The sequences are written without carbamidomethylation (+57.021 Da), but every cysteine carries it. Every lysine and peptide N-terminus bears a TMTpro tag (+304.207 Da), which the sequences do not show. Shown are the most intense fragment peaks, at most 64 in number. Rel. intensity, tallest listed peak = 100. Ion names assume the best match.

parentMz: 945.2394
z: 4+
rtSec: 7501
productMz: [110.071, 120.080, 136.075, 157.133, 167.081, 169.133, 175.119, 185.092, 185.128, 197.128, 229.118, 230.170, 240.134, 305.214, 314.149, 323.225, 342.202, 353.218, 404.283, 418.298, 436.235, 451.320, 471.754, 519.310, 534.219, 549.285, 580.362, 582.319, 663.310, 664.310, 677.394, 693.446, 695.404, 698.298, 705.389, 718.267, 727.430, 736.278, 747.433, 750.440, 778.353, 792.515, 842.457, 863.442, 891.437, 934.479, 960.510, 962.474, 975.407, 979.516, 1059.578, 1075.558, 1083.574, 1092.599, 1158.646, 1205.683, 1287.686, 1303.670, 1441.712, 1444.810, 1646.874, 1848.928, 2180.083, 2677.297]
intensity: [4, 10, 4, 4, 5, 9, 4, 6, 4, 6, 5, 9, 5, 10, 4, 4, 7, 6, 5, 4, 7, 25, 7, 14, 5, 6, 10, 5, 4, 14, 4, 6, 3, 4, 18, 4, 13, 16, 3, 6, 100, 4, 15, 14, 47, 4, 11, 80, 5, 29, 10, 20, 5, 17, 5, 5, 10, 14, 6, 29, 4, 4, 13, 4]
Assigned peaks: 451.320 is y1 +K | 580.362 is y2 +E | 727.430 is y3 +F | 842.457 is y4 +D | 979.516 is y5 +H | 1092.599 is y6 +I | 1205.683 is y7 +I | 1444.810 is y10 +PAA | 1646.874 is y12 +SD | 1848.928 is y14 +SD | 2180.083 is y17 +PSF | 549.285 is b2 +ED | 664.310 is b3 +D | 778.353 is b4 +N | 891.437 is b5 +I | 962.474 is b6 +A | 1075.558 is b7 +I | 1303.670 is b9 +ID | 863.442 is a5 | 934.479 is a6 | 157.133 is int IA-CO | 167.081 is int PS-H2O | 169.133 is int VP-CO | 185.092 is int PS | 185.128 is int IA | 197.128 is int VP | 229.118 is int ID | 240.134 is int PAA | 342.202 is int IID | 353.218 is int PAAI | 534.219 is int PSFSD | 110.071 is imm(H) | 120.080 is imm(F) | 305.214 is tag ion
Sequence: EDDNIAIIDVPVPSFSDSDPAAIIHDFEK
Reliability: almost certain
Modifications: only the fixed ones; Formula: C157[13C]14H263N35[15N]4O56; Theoretical neutral mass: 3776.9282 Da; Mass error: +0.1 ppm; Explained intensity: 74%

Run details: Organism(s): Mus musculus. Experimental condition: material: chondrocytes; extract: total protein (unenriched); fraction: 07. For digestion, trypsin was used. MS instrument: Orbitrap Fusion Lumos.